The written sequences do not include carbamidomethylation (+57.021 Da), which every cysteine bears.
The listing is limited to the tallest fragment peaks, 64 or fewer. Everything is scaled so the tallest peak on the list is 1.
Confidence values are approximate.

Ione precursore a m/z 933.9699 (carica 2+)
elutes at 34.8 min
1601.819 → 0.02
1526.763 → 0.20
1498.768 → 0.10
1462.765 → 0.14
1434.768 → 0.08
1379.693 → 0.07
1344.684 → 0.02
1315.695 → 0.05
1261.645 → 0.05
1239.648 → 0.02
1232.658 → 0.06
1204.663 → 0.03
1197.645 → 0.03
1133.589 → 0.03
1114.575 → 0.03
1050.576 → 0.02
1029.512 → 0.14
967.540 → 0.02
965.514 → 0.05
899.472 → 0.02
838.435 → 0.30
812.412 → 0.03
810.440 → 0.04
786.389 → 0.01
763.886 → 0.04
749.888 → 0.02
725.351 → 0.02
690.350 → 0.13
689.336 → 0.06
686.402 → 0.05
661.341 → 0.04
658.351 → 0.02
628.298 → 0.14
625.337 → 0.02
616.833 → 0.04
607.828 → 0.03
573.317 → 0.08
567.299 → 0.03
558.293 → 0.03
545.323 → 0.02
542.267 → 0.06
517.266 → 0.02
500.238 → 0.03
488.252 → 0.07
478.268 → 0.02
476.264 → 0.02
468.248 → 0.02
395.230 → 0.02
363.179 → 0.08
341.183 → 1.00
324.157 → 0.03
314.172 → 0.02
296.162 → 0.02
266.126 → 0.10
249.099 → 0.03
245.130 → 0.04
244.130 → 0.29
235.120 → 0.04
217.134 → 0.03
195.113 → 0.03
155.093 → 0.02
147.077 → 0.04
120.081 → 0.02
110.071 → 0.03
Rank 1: HQPHQPLPPTVM(ox)FPPQ
Confidence: 0.99
Elemental formula: C86H127N23O22S | Share of listed intensity explained: 88% | Cleavages seen: 13 of 15 | Protein: Beta-casein (CSN2, P02666) | Protein positions: 160-175 | Taxon: Bos taurus | Measured neutral mass: 1865.925 Da | Residues whose order the peaks leave open: H1-Q2, P9-T10
Peak assignments: 110.071 (imm H) | 120.081 (imm F) | 147.077 (y1) | 195.113 (internal PP) | 217.134 (internal FP-28) | 235.120 (internal PH) | 244.130 (y2) | 245.130 (internal FP) | 249.099 (b2-17) | 266.126 (b2) | 296.162 (internal PPT) | 324.157 (y3-17) | 341.183 (y3) | 363.179 (b3) | 395.230 (internal PPTV) | 468.248 (b8^2) | 476.264 (internal HQPL) | 488.252 (y4) | 500.238 (b4) | 542.267 (internal PPTVM(ox)) | 558.293 (b10-18^2) | 567.299 (b10^2) | 573.317 (internal PHQPL) | 607.828 (b11-18^2) | 616.833 (b11^2) | 628.298 (b5) | 689.336 (internal PPTVM(ox)F) | 690.350 (b12^2) | 725.351 (b6) | 763.886 (b13^2) | 810.440 (a7) | 812.412 (b14^2) | 838.435 (b7) | 965.514 (y9-64) | 1029.512 (y9) | 1133.589 (b10) | 1204.663 (a11) | 1232.658 (b11) | 1239.648 (y11) | 1315.695 (b12-64) | 1379.693 (b12) | 1462.765 (b13-64) | 1498.768 (a13) | 1526.763 (b13) | 1601.819 (y14)

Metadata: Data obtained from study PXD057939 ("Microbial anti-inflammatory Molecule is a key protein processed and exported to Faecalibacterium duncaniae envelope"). Species: Faecalibacterium duncaniae. The study characterises the localisation and processing of the anti-inflammatory protein MAM in Faecalibacterium duncaniae A2-165. Culture supernatant peptides were sampled across growth (6, 9, 18, 25 h; four replicate cultures), and envelope and cytoplasmic fractions and a LiCl surface extract were profiled by proteomics. Sample details: strain: A2-165; medium: BHIS-GAC (brain heart infusion, yeast extract, glucose, acetate, cysteine); material: culture supernatant; extract: Oasis HLB solid-phase extraction, 10 kDa filtrate (peptides); time: 25 h (late stationary phase). Enzyme: none (no digestion step). Instrument and fragmentation method: Orbitrap Fusion Lumos, HCD.